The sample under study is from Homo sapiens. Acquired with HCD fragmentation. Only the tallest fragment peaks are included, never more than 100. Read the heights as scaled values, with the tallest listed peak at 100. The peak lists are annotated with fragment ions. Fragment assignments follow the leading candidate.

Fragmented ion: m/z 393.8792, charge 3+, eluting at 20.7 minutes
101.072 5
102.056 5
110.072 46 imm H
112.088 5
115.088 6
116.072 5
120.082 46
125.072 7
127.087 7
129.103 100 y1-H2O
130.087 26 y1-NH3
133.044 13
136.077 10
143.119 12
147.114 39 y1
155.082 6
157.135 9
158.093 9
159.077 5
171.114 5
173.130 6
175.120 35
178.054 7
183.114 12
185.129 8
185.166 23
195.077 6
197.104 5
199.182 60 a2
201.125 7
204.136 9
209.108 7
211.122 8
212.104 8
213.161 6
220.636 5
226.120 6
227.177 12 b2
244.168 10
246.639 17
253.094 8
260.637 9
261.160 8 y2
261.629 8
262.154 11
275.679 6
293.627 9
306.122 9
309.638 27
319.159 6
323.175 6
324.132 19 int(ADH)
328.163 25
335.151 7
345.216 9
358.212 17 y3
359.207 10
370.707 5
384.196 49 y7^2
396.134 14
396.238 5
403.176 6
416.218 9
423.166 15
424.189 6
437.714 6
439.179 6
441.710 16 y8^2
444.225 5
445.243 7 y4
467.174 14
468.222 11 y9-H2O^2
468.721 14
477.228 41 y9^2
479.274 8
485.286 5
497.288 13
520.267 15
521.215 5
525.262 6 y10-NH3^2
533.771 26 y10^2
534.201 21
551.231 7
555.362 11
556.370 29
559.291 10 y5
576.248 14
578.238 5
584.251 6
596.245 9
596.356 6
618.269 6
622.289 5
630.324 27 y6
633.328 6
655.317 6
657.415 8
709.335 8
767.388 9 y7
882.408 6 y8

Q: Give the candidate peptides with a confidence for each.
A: LLADHANSPNK
Assignment confidence: near certain

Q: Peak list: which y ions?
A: y1, y2, y3, y4, y5, y6, y7, y8, y9 and y10.

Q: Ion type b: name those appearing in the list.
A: b2.

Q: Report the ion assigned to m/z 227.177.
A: What appears at m/z 227.177 is b2, namely the first 2 residues (LL), charge 1+.

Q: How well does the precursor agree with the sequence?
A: theoretical_mz=393.8754; error=+9.6 ppm.